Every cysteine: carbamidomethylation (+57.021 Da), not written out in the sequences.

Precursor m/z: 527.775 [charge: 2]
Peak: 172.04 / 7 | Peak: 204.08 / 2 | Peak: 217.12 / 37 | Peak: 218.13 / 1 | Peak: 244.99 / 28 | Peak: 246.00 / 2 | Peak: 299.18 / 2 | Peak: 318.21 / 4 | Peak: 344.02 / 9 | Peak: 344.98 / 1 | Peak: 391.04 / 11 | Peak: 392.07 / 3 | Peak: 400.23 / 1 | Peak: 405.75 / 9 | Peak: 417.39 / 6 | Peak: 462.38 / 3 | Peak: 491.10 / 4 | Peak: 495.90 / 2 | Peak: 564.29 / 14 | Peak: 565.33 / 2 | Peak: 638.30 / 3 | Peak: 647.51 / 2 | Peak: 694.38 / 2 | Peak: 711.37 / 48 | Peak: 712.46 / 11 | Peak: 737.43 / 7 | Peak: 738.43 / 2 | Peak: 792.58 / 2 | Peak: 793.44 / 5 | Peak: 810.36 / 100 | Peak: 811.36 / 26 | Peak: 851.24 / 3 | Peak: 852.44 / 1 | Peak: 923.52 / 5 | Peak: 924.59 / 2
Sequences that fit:
* MIVFM(ox)VNGK - 99%
Chemical formula: C47H79N11O12S2
Calculated mass: 1053.5351 Da
Bonds covered: 7 of 8
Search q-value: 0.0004
Neutral mass: 1053.535 Da
Order taken from the database: G8-K9
Peak identities:
- 810.36: y7
- 711.37: y6
- 217.12: a2
- 244.99: b2
- 811.36: y7 iso1
- 564.29: y5
- 712.46: y6 iso1
- 405.75: y7++
- 344.02: b3
- 737.43: b6
- 417.39: y4
- 793.44: y7-NH3
- 923.52: y8
- 318.21: y3
- 491.10: b4
- 851.24: b7
- 638.30: b5
- 462.38: y8++
- 204.08: y2
- 565.33: y5 iso1
- 924.59: y8 iso1
- 738.43: b6 iso1

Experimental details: Sample from Bacillus subtilis subsp. subtilis str. 168. Recorded for this sample: strain: 168; material: cells; medium: LB; extract: anti-FLAG affinity pull-down, in-gel tryptic digest. Protease for the digest: trypsin. MS instrument: Q Exactive Plus. The fragment scans are low resolution (about ±0.5 m/z).